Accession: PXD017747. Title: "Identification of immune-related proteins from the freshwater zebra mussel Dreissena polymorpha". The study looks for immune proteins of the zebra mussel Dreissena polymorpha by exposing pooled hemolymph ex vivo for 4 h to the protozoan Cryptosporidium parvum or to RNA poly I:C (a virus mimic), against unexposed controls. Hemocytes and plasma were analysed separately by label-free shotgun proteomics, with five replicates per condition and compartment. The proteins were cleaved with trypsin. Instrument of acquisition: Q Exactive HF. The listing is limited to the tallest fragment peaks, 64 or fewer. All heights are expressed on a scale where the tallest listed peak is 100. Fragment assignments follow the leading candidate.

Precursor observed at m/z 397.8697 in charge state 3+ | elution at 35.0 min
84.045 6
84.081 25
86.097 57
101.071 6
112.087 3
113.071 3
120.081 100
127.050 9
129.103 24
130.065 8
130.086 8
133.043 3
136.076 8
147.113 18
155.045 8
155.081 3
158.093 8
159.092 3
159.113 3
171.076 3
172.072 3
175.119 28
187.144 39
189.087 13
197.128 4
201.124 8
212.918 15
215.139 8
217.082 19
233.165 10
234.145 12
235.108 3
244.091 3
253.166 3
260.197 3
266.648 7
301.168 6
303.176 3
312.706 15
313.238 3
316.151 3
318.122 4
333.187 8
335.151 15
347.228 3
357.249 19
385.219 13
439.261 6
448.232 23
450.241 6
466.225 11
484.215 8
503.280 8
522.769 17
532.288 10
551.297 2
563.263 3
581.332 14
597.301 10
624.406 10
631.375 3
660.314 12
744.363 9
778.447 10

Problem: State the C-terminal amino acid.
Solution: Residue: arginine (R).

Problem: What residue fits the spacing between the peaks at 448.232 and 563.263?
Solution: Observed 115.031, residue mass 115.027, matched to aspartate (D).

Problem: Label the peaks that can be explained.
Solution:
- y1, 175.119
- y2, 335.151
- y3, 448.232
- y4, 563.263
- y5, 660.314
- y7^2+, 466.225
- y8^2+, 522.769
- b4, 532.288
- b4^2+, 266.648
- b6, 744.363
- y1-NH3, 158.093
- y2-NH3, 318.122
- a2, 233.165
- internal LRD, 385.219
- internal RDPD, 484.215
- imm. L/I, 86.097
- imm. R-NH3, 112.087
- imm. F, 120.081
- imm. C(cam), 133.043

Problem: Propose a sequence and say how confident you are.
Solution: FLRDPDIC[+57.0215]R
Match confidence: 99%
Runners-up: none found
Likely co-fragmented peptide: VSEVFKDQLK (3+, m/z 398.22): y1 147.113, y2 260.197, b3 316.151, y4 503.280, y5 631.375, y6 778.447